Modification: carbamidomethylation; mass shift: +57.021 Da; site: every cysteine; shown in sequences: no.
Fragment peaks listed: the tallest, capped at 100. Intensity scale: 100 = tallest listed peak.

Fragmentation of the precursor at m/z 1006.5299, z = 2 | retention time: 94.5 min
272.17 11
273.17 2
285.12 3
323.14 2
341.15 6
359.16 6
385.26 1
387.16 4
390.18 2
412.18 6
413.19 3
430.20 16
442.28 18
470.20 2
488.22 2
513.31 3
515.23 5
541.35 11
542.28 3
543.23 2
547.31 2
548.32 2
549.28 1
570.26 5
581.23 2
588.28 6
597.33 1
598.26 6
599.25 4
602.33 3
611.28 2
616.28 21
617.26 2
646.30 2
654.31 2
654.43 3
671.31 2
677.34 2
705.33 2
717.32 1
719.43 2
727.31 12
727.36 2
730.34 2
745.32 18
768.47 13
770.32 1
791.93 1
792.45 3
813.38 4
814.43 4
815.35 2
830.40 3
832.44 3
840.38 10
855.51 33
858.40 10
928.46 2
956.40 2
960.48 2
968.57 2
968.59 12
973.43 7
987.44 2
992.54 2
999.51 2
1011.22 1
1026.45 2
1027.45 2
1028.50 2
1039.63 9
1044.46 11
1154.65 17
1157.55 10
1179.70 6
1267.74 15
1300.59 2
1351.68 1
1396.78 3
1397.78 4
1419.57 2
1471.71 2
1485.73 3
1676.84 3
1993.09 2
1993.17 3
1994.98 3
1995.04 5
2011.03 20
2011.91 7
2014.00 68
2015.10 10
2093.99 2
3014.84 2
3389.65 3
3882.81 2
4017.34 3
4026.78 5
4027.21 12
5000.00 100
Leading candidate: ETQAWELDAISNLVGIPR
Probability: 99%
Mods: none
Calculated mass: 2011.0375 Da
Explained intensity: 47%
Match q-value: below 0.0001
Protein: EF-hand domain-containing protein (EDS130_LOCUS7295, A0A814PKM6)
Protein positions: 9-26
Order taken from the database: E1-Q3, P17-R18
Fragment ions: y2+ 272.17; b3-H2O+ 341.15; b3+ 359.16; y3+ 385.26; AWE internal 387.16; b4-H2O+ 412.18; b4+ 430.20; y4+ 442.28; QAWE internal 515.23; y5+ 541.35; a5+ 588.28; b5-H2O+ 598.26; b5-NH3+ 599.25; b5+ 616.28; y6+ 654.43; a6+ 717.32; b6-H2O+ 727.31; b6+ 745.32; y7+ 768.47; y14++ 791.93; a7+ 830.40; b7-H2O+ 840.38; y8+ 855.51; b7+ 858.40; b8-NH3+ 956.40; y9+ 968.59; b8+ 973.43; b9-H2O+ 1026.45; b9-NH3+ 1027.45; y10+ 1039.63; b9+ 1044.46; y11+ 1154.65; b10+ 1157.55; y12+ 1267.74; y13+ 1396.78; y13+ isotope 1397.78; b13+ 1471.71

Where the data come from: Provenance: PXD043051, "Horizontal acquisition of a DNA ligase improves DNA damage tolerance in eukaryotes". Species: Adineta vaga. Recorded for this sample: material: whole animal soluble protein extract. Digest: trypsin. The experiment used timsTOF Pro as its mass spectrometer.